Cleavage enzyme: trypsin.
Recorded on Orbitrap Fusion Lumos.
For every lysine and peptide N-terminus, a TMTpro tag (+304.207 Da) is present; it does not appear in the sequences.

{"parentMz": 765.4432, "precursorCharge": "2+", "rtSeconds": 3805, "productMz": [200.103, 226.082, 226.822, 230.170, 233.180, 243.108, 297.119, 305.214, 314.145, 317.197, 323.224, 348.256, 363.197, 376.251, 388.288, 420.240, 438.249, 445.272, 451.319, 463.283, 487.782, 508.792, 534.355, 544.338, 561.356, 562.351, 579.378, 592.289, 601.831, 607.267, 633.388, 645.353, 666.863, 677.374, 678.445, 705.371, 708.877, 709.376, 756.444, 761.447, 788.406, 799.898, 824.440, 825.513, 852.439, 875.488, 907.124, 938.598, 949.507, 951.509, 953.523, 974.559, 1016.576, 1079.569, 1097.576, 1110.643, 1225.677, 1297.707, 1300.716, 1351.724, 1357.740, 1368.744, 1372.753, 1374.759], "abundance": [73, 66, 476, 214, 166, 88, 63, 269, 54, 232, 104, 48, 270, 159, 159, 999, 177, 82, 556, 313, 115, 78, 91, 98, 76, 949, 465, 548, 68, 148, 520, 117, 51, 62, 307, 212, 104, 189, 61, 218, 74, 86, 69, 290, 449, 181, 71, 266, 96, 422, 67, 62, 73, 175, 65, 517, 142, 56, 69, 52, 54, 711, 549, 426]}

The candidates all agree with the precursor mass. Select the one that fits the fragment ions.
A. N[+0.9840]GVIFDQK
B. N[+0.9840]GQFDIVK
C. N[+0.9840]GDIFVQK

Candidate C, N[+0.9840]GDIFVQK. Compare the matched b and y ions: 6 for A, 5 for B and 12 for C.

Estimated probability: 99%
Identified fragments: 305.214 = tag ion; 420.240 = b1; 451.319 = y1; 562.351 = y2-NH3; 579.378 = y2; 592.289 = b3; 677.374 = a4; 678.445 = y3; 705.371 = b4; 756.444 = prec-H2O^2; 824.440 = a5; 825.513 = y4; 852.439 = b5; 938.598 = y5; 951.509 = b6; 1079.569 = b7; 1110.643 = y7